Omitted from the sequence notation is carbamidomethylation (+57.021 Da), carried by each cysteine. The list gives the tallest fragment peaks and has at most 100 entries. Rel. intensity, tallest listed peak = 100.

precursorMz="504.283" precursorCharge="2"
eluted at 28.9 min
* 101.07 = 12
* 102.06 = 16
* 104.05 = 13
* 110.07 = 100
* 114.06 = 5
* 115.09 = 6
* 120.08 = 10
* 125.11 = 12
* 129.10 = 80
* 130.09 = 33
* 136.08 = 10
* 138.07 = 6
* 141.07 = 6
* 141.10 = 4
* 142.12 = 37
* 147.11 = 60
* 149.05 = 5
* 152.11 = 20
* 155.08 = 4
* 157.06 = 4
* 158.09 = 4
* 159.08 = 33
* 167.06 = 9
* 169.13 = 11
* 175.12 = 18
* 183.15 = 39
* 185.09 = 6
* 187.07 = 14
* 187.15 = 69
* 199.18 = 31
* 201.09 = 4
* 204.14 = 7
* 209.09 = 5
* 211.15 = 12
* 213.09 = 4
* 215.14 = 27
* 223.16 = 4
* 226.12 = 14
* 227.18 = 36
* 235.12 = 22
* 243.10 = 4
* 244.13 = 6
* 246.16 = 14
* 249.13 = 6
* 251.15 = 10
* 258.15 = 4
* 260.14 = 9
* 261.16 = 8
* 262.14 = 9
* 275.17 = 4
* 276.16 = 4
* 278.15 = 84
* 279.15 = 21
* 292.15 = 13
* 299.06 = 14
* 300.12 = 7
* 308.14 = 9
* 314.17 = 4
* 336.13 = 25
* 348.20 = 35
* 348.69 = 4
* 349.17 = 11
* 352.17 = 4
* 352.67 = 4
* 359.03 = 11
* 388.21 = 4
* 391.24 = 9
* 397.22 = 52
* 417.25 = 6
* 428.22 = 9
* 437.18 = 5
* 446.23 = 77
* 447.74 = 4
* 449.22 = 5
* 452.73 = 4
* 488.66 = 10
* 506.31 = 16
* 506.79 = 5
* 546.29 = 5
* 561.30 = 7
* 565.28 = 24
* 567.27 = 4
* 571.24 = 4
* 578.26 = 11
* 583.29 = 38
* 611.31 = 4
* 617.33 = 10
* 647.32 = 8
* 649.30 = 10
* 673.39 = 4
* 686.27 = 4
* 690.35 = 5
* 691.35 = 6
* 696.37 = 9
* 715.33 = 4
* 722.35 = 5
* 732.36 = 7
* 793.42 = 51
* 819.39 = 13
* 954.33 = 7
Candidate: LTPIHPSDK, 99%
Modifications: none; Chemical formula: C45H74N12O14; Theoretical neutral mass: 1006.5447 Da; Bonds covered: 8 of 8; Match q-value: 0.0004; Protein match: Sam51p (SAM51, A0A1D8PN01); Protein positions: 356-364; Neutral mass: 1006.551 Da
Explained peaks: 147.11 (y1) | 262.14 (y2) | 349.17 (y3) | 446.23 (y4) | 583.29 (y5) | 292.15 (y5(2+)) | 696.37 (y6) | 348.69 (y6(2+)) | 793.42 (y7) | 397.22 (y7(2+)) | 447.74 (y8(2+)) | 215.14 (b2) | 129.10 (y1-H2O) | 130.09 (y1-NH3) | 244.13 (y2-H2O) | 428.22 (y4-H2O) | 565.28 (y5-H2O) | 388.21 (y7-H2O(2+)) | 187.15 (a2) | 300.12 (internal PSD) | 348.20 (internal PIH) | 437.18 (internal HPSD) | 647.32 (internal PIHPSD) | 110.07 (Imm-H)

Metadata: The sample was obtained from Candida albicans. Sample conditions: material: isolated mitochondria; extract: FASP trypsin digest. Digestion protease: trypsin. Instrument and fragmentation method: LTQ Orbitrap Elite, HCD.